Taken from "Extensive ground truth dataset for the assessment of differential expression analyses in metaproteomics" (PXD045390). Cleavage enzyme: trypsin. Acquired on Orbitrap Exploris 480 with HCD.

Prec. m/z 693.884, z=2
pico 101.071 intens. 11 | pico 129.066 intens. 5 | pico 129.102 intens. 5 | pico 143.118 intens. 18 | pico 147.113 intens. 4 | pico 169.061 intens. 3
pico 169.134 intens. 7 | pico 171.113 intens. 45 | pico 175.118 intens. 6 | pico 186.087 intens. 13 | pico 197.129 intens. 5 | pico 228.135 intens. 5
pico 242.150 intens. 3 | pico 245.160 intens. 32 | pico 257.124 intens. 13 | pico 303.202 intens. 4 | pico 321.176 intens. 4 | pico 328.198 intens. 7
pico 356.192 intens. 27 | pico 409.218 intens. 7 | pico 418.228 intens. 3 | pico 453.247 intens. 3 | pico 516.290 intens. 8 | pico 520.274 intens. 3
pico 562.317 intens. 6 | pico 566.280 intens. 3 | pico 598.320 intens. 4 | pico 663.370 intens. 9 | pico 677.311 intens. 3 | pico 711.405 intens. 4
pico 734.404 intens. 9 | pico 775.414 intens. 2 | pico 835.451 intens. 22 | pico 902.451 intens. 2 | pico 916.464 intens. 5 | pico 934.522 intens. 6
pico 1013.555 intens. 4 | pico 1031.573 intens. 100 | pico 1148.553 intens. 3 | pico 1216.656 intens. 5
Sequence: VAGQPVTATGAISSK
Match confidence: 99%
Formula: C59H103N17O21
Explained intensity: 83%
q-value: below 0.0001
Residues the ladder does not order: V1-A2, G10-I12
Annotation: 1031.573 = y11; 171.113 = b2; 356.192 = b4; 835.451 = y9; 143.118 = a2; 257.124 = internal-AGQ; 186.087 = internal-GQ; 101.071 = immonium Q; 734.404 = y8; 663.370 = y7; 516.290 = y11++; 328.198 = a4; 169.134 = internal-PV-CO; 409.218 = y9-H2O++; 562.317 = y6; 934.522 = y10; 1216.656 = y13; 197.129 = internal-PV; 129.102 = y1-H2O; 228.135 = b3; 129.066 = internal-AG; 321.176 = y3; 1013.555 = y11-H2O; 147.113 = y1; 418.228 = y9++; 453.247 = b5; 242.150 = internal-GAI